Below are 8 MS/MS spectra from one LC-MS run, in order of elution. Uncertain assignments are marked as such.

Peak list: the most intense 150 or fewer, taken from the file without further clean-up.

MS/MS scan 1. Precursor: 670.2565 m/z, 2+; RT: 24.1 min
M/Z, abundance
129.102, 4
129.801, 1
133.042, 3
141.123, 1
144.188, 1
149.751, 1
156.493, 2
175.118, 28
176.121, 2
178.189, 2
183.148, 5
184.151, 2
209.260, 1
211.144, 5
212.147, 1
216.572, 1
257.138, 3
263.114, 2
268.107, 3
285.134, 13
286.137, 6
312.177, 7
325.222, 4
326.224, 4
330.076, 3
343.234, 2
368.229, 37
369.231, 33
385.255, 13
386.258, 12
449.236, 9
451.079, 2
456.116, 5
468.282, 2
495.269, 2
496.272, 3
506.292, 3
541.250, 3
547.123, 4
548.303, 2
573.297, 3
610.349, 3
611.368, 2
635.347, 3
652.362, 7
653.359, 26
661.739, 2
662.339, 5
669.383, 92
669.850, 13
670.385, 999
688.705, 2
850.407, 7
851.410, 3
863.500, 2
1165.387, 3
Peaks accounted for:
- 175.12: y1
- 312.18: y2
- 449.24: y3
- 548.30: y4
- 662.34: y5
- 850.41: y7
- 541.25: y9^2
- 330.08: b3
- 547.12: b5
- 1165.39: b10
- 661.74: prec-NH3^2
- 133.04: imm C(cam)
- 176.12: y1+i
- 851.41: y7+i
Match: C[+39.9949]DAC[+57.0215]GMNVHHR
Assignment confidence: 75%

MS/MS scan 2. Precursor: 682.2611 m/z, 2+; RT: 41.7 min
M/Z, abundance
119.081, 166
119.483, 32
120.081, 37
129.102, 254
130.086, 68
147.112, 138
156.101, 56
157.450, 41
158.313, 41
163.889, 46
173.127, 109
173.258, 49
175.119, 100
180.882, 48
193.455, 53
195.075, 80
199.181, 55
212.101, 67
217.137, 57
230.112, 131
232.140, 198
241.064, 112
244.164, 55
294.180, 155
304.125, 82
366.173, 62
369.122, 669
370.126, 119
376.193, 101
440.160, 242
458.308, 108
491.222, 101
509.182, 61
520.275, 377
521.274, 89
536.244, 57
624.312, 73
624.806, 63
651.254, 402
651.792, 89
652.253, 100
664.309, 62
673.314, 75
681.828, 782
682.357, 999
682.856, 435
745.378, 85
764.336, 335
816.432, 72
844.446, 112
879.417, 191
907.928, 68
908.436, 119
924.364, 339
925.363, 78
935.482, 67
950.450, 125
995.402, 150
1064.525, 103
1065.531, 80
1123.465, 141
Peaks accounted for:
- 175.12: y1
- 376.19: y3
- 491.22: y4
- 651.25: y5
- 764.34: y6
- 924.36: y7
- 995.40: y8
- 1123.47: y9
- 241.06: b2
- 369.12: b3
- 440.16: b4
- 370.13: b3+i
- 652.25: y5+i
- 925.36: y7+i
Match: C[+39.9949]PQAC[+57.0215]IC[+57.0215]DNSR
Assignment confidence: 75%

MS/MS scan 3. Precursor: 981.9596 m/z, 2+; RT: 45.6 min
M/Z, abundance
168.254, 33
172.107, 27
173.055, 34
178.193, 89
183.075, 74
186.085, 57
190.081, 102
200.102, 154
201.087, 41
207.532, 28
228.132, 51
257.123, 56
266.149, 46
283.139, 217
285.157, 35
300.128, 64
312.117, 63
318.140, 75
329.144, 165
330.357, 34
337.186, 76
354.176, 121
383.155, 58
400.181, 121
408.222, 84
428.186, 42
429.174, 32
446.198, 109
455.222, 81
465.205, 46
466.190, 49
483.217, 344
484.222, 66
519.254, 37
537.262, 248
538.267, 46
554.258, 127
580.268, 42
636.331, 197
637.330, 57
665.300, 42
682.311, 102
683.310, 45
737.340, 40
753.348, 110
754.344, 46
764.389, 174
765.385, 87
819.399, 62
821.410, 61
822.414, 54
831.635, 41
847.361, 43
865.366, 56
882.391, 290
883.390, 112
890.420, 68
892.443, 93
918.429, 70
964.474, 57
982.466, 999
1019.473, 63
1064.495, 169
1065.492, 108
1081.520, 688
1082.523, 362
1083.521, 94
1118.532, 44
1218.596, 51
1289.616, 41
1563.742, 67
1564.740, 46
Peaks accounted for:
- 190.08: y2
- 318.14: y4
- 446.20: y5
- 1081.52: y12
- 1563.74: y17
- 200.10: b2
- 329.14: b3
- 400.18: b4
- 554.26: b6
- 682.31: b7
- 753.35: b8
- 882.39: b9
- 1289.62: b14
- 173.06: y2-NH3
- 300.13: y4-H2O
- 429.17: y5-NH3
- 1064.50: y12-NH3
- 183.08: b2-NH3
- 312.12: b3-NH3
- 383.16: b4-NH3
- 865.37: b9-NH3
- 172.11: a2
- 186.09: int. GQ
- 201.09: int. EA
- 228.13: int. VQ
- 257.12: int. GQA
- 266.15: int. PPA
- 283.14: int. PGQ
- 285.16: int. VQG
- 337.19: int. PPAA
- 354.18: int. APGQ
- 408.22: int. PPAAA
- 483.22: int. PGQAE
- 537.26: int. PPAAAE
- 580.27: int. PGQAEP
- 484.22: int. PGQAE+i
- 538.27: int. PPAAAE+i
- 683.31: b7+i
- 883.39: b9+i
- 1065.49: y12-NH3+i
- 1082.52: y12+i
- 1083.52: y12+2i
- 1564.74: y17+i
Match: AQEAPGQAEPPAAAEVQGAGN
Assignment confidence: 99%
Mass error: -1.7 ppm | Matched intensity: 64% | Termini: one end was not made by the enzyme

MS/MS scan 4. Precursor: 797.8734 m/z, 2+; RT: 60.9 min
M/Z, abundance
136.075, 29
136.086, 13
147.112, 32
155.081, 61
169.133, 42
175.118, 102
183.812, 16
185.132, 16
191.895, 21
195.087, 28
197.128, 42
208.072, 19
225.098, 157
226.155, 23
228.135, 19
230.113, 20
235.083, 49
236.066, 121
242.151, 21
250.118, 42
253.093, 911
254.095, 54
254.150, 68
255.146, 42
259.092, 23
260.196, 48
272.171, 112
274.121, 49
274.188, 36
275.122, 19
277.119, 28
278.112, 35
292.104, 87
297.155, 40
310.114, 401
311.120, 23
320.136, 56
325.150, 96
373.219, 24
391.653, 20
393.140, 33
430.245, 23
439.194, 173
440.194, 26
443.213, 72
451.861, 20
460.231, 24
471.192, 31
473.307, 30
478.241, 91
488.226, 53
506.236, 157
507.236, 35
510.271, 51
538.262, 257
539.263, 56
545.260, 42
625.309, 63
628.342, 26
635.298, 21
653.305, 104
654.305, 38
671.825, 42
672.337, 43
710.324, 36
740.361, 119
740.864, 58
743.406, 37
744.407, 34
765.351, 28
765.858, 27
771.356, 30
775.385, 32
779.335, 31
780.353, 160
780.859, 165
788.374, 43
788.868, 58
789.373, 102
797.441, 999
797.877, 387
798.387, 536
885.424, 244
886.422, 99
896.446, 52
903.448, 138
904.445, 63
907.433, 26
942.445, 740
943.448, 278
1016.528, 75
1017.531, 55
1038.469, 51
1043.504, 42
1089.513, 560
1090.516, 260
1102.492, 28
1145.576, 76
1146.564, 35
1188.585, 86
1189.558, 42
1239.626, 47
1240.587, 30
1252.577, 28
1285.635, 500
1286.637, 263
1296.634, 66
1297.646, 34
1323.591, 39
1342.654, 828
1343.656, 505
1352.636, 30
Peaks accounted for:
- 175.12: y1
- 272.17: y2
- 628.34: y5
- 788.37: y6
- 885.42: y7
- 443.21: y7^2
- 942.45: y8
- 1089.51: y9
- 545.26: y9^2
- 1188.59: y10
- 1285.64: y11
- 1342.65: y12
- 671.83: y12^2
- 740.36: y13^2
- 253.09: b2
- 310.11: b3
- 506.24: b5
- 653.31: b6
- 710.32: b7
- 255.15: y2-NH3
- 235.08: b2-H2O
- 292.10: b3-H2O
- 488.23: b5-H2O
- 635.30: b6-H2O
- 225.10: a2
- 478.24: a5
- 625.31: a6
- 788.87: prec-H2O^2
- 797.88: prec^2
- 155.08: int. GP
- 169.13: int. PV-CO
- 195.09: int. HG
- 197.13: int. PV
- 242.15: int. QL
- 254.15: int. GPV
- 254.10: b2+i
- 311.12: b3+i
- 507.24: b5+i
- 654.31: b6+i
- 740.86: y13^2+i
- 789.37: prec-H2O^2+i
- 886.42: y7+i
- 943.45: y8+i
- 1090.52: y9+i
- 1286.64: y11+i
- 1343.66: y12+i
Match: DHGPVFGPC[+57.0215]S[+27.9949]QLPR
Assignment confidence: 85%
Mass error: -2.2 ppm | Matched intensity: 64%

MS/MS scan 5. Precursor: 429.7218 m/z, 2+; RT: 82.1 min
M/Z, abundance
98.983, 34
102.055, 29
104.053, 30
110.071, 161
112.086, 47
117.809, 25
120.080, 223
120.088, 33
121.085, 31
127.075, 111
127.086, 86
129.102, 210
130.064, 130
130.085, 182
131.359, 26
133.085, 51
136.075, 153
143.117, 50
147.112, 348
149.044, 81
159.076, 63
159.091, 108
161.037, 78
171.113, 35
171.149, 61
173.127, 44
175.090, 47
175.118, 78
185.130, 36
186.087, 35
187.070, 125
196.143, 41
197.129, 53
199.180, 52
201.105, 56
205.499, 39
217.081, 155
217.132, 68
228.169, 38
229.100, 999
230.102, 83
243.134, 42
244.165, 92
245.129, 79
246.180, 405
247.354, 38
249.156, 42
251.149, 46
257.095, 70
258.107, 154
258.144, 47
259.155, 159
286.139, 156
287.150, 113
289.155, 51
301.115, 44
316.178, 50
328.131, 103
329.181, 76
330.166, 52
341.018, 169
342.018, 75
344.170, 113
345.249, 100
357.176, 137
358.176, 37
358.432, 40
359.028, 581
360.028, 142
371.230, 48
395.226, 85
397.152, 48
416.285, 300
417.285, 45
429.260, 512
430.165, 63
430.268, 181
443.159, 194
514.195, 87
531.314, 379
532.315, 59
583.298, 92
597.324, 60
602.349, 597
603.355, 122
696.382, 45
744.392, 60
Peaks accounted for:
- 147.11: y1
- 246.18: y2
- 345.25: y3
- 416.29: y4
- 531.31: y5
- 602.35: y6
- 257.10: b2
- 328.13: b3
- 443.16: b4
- 514.20: b5
- 129.10: y1-H2O
- 130.09: y1-NH3
- 228.17: y2-H2O
- 229.10: a2
- 143.12: int. AV-CO
- 159.08: int. AD-CO
- 171.11: int. AV
- 185.13: int. LA
- 187.07: int. AD
- 258.11: int. ADA
- 286.14: int. DAV
- 357.18: int. ADAV
- 230.10: a2+i
- 358.18: int. ADAV+i
- 417.29: y4+i
- 532.32: y5+i
- 603.36: y6+i
Match: C[+39.9949]LADAVVK
Assignment confidence: 75%

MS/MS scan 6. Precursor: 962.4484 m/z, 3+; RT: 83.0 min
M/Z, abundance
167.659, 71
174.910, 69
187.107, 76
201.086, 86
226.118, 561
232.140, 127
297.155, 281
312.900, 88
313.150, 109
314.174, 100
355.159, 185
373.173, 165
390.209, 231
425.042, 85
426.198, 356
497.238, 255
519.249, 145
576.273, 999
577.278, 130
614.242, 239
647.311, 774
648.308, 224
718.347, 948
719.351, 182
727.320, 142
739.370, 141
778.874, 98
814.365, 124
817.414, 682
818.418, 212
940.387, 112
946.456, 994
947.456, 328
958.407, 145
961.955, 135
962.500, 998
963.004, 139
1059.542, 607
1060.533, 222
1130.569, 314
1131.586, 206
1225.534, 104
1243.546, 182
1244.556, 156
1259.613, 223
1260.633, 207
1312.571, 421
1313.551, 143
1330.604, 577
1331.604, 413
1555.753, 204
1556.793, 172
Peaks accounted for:
- 232.14: y2
- 390.21: y4
- 519.25: y5
- 576.27: y6
- 647.31: y7
- 718.35: y8
- 817.41: y9
- 946.46: y10
- 1059.54: y11
- 1130.57: y12
- 1259.61: y13
- 1555.75: y16
- 187.11: b2
- 373.17: b4
- 727.32: b7
- 814.37: b8
- 1243.55: b13
- 226.12: b3-H2O
- 355.16: b4-H2O
- 1225.53: b13-H2O
- 1312.57: b14-H2O
- 1313.55: b14-NH3
- 201.09: int. AE
- 297.16: int. PQA
- 313.15: int. SPQ
- 426.20: int. PQAE
- 614.24: int. PQQ[+0.9840]SGD
- 577.28: y6+i
- 648.31: y7+i
- 719.35: y8+i
- 818.42: y9+i
- 947.46: y10+i
- 1244.56: b13+i
Match: VSGEPQQ[+0.9840]SGDGSLSPQAEAIEVAAGESAGR
Assignment confidence: 50%
Could also be: VSGEPQ[+0.9840]QSGDGSLSPQAEAIEVAAGESAGR (45%)
The doubt is over which residue is modified.

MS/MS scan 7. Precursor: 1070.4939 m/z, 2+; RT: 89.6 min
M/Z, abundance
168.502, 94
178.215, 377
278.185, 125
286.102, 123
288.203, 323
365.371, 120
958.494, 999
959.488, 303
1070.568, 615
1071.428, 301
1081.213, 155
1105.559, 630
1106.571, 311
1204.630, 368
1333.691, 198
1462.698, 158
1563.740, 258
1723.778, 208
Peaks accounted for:
- 288.20: y2
- 958.49: y10
- 1105.56: y11
- 1204.63: y12
- 1333.69: y13
- 1462.70: y14
- 1563.74: y15
- 1723.78: y16
- 286.10: b3-H2O
- 959.49: y10+i
- 1106.57: y11+i
Match: SDTLC[+57.0215]TEEVFPTAGAGTDLR
Assignment confidence: 90%
Mass error: -2.7 ppm | Matched intensity: 68% | Termini: one end was not made by the enzyme

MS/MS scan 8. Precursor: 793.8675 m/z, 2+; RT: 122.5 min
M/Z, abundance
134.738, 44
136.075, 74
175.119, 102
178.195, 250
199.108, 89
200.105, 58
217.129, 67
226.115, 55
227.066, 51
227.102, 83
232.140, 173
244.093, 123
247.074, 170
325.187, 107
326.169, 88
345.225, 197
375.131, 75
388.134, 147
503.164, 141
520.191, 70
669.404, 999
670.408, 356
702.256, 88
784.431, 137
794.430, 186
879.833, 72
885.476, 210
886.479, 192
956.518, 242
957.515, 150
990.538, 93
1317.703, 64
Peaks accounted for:
- 175.12: y1
- 232.14: y2
- 345.23: y3
- 669.40: y6
- 784.43: y7
- 885.48: y8
- 956.52: y9
- 388.13: b3
- 503.16: b4
- 702.26: b6
- 200.11: int. QA
- 244.09: int. DQ
- 247.07: int. MD
- 325.19: int. PNI
- 375.13: int. MDQ
- 670.41: y6+i
- 886.48: y8+i
- 957.52: y9+i
Match: C[+39.9949]LMDQATDPNILGR
Assignment confidence: 70%

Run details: Derived from Homo sapiens. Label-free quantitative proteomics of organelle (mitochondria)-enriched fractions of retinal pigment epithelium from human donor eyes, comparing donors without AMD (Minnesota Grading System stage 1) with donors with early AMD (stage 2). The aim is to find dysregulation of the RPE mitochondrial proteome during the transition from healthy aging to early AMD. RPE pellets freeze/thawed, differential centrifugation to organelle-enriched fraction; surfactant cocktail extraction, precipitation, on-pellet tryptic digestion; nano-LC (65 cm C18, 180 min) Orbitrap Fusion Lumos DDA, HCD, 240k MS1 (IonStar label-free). Conditions of this sample: material: retinal pigment epithelium, organelle-enriched fraction; clinical group: no AMD (Minnesota Grading System stage 1). Protease used: trypsin. Instrument = Orbitrap Fusion Lumos.